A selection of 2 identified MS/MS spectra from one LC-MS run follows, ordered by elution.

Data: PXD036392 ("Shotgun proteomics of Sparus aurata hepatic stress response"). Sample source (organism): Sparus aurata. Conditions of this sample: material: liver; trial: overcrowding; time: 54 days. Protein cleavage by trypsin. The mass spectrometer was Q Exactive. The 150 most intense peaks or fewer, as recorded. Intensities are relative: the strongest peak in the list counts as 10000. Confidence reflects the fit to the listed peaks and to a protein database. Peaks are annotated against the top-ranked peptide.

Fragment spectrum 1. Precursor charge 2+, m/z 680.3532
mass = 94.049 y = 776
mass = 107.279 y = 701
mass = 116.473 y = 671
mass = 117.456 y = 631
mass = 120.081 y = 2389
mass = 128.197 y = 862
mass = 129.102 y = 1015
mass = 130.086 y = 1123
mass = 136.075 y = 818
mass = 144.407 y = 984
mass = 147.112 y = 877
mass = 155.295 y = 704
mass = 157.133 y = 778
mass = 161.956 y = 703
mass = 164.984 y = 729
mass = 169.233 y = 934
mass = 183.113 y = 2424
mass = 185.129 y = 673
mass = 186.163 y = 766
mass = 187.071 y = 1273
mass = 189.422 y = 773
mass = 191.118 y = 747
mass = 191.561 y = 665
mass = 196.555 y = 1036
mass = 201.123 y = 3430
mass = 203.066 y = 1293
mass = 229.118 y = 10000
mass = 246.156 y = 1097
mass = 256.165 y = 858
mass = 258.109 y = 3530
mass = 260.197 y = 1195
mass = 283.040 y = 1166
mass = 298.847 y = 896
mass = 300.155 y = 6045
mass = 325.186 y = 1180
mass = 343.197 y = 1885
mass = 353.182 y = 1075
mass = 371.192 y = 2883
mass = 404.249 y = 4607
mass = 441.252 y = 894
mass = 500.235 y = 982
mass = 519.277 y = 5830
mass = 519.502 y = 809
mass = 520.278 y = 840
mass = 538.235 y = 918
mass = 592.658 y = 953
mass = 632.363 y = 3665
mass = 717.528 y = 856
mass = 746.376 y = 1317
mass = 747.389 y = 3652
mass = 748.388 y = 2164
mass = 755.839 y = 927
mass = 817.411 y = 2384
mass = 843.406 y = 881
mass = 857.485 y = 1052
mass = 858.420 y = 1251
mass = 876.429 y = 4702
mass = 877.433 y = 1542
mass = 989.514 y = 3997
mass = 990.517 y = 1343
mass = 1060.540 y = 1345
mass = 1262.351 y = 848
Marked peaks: 129.102 is y1-H2O | 130.086 is y1-NH3 | 147.112 is y1 | 157.133 is int AL-CO | 185.129 is int AL | 187.071 is int DA | 201.123 is a2 | 229.118 is b2 | 256.165 is int AAL | 258.109 is int DAA | 260.197 is y2 | 300.155 is b3 | 343.197 is a4 | 353.182 is b4-H2O | 371.192 is b4 | 404.249 is y4 | 519.277 is y5 | 520.278 is y5 M+1 | 632.363 is y6 | 747.389 is y7 | 748.388 is y7 M+1 | 858.420 is y8-H2O | 876.429 is y8 | 877.433 is y8 M+1 | 989.514 is y9 | 990.517 is y9 M+1
Interpretation: LDAALEDLN(+0.98)GSLK [99%]

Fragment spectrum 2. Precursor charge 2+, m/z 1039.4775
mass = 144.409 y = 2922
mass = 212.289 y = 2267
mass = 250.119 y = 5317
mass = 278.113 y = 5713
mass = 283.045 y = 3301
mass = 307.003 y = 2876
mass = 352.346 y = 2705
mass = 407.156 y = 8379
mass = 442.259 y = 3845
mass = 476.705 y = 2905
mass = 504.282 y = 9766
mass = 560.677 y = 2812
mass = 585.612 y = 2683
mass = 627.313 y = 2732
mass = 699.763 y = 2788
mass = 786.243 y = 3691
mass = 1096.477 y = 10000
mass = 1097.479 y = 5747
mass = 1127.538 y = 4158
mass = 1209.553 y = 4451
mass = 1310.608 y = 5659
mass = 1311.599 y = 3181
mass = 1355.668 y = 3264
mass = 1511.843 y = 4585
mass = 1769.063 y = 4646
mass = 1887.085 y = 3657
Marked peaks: 250.119 is a2 | 278.113 is b2 | 407.156 is b3 | 1096.477 is y9 | 1097.479 is y9 M+1 | 1209.553 is y10 | 1310.608 is y11
Interpretation: NYEVNFTIGEEFEEQTK at M+1 [90%]